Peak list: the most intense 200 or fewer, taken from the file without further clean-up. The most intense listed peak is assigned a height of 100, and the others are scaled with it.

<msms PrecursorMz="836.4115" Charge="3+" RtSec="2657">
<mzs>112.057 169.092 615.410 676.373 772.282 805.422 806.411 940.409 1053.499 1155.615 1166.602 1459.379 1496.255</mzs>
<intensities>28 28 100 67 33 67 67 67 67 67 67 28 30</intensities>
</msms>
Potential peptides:
  SNDLEHPFILMEYIEGDLLMK	0.90
PTMs: none; Calculated mass: 2506.2124 Da; Mass error: +0.1 ppm; Backbone bonds with an ion: 5 of 20; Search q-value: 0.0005
Assignments:
ion	m/z
y6+	676.373
y7+	805.422
b8+	940.409
b9+	1053.499
b10+	1166.602

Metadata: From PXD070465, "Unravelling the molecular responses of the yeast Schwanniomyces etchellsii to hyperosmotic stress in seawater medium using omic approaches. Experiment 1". Digestion enzyme: trypsin. Instrument | TripleTOF 6600+.